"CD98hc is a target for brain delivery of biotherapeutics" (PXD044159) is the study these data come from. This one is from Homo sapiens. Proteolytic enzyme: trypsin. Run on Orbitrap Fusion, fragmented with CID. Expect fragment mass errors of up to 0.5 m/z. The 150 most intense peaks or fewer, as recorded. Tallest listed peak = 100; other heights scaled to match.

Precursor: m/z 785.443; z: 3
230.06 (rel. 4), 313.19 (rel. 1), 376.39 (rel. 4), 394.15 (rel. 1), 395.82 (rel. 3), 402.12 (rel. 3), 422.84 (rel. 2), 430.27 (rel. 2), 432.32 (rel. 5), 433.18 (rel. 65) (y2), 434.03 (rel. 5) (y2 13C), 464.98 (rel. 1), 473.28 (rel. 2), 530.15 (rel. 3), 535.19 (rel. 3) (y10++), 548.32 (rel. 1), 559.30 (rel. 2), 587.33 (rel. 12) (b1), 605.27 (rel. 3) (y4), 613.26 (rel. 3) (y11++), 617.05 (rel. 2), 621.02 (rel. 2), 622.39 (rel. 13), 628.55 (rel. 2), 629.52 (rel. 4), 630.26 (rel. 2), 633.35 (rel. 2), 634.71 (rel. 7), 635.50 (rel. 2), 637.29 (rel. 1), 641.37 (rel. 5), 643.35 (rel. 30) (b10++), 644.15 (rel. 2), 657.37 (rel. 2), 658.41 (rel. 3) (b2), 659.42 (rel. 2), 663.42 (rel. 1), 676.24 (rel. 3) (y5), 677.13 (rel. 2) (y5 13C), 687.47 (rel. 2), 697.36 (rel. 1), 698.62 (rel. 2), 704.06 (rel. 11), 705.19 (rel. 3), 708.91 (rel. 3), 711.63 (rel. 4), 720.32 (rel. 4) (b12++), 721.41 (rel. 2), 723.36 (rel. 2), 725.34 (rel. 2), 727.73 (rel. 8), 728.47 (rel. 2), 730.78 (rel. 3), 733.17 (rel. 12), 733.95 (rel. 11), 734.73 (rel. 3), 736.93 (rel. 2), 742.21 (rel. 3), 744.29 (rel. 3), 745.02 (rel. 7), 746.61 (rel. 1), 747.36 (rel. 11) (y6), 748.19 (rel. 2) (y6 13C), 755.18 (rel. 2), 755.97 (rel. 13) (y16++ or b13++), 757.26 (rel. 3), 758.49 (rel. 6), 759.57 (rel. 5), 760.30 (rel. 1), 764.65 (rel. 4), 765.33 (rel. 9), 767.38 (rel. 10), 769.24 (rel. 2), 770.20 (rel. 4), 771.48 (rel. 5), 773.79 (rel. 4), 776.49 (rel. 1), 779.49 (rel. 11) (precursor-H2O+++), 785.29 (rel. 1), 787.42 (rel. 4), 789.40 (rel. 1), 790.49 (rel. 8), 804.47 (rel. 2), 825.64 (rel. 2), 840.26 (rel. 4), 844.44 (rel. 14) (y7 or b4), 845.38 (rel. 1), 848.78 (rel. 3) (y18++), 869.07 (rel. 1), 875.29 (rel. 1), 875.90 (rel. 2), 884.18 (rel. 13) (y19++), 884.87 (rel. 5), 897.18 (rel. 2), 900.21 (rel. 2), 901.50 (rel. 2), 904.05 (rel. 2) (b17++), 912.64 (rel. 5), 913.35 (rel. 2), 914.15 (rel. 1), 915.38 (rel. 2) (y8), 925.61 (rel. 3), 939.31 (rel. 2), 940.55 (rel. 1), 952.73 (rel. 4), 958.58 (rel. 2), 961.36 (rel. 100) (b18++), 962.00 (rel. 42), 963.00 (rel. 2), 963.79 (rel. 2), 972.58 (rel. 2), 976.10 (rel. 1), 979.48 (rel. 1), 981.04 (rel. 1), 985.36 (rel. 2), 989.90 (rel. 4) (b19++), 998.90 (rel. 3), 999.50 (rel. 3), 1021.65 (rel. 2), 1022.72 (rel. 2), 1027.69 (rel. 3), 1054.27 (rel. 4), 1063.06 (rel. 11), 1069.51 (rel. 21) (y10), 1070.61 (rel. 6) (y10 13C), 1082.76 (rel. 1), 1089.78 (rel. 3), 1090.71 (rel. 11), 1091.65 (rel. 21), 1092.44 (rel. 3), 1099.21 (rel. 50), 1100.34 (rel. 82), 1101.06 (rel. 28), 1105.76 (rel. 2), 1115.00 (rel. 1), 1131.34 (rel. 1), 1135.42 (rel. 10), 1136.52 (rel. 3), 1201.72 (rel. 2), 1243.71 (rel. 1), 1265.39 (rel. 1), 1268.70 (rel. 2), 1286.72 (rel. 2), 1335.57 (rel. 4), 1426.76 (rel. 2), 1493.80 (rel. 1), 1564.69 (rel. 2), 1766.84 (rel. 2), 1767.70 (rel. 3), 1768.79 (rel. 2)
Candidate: (tmt)-K(tmt)AEGGGGGGRPGAPAAGDGK(tmt)
Probability: 0.99
Modifications: a TMT 6/10/11-plex tag on the N-terminus, a TMT 6/10/11-plex tag on K1 and a TMT 6/10/11-plex tag on K20
Formula: C91[13C]12H171N28[15N]3O31
Calculated monoisotopic mass: 2353.3071 Da
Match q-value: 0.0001
Protein match: Heterogeneous nuclear ribonucleoprotein U (HNRNPU, Q00839)
Protein positions: 215-234
Taxon: Homo sapiens
Order not fixed by the main ion series: E3-G9, P11-G12, A13-P14